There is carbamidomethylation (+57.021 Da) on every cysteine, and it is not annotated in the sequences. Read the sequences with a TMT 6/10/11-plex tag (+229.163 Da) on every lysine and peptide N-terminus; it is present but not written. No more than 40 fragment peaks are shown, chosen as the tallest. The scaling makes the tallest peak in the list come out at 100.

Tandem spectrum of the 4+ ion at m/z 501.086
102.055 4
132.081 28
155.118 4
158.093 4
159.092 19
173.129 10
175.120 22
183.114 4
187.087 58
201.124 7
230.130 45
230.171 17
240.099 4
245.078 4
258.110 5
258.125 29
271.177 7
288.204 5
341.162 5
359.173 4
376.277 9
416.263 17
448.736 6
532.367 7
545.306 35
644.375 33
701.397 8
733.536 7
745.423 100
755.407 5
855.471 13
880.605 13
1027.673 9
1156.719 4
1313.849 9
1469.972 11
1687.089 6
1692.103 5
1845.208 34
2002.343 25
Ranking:
1. SLLKKPDGVK - outside chance, 35%
2. PESKAALLKK - outside chance, 25%
Precursor neutral mass: 2000.315 Da
Fragment ions (best match):
- y1, 376.277
- y3, 532.367
- b7, 1469.972
- cleaved tag, 230.171

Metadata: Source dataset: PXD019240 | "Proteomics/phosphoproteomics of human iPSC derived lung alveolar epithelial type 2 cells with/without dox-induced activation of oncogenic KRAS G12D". The sample was prepared from Homo sapiens. Sample conditions: strain: iPSC line with NKX2-1 GFP and SFTPC tdTomato reporters; material: iPSC-derived alveolar epithelial type 2 cells; genotype: doxycycline-inducible KRAS G12D in AAVS1; extract: whole proteome; tmt mix: doxycycline vs vehicle. The digestion used trypsin. The instrument used was Q Exactive HF-X. Where isotope peaks gave a fragment's charge, it was converted to its singly charged m/z.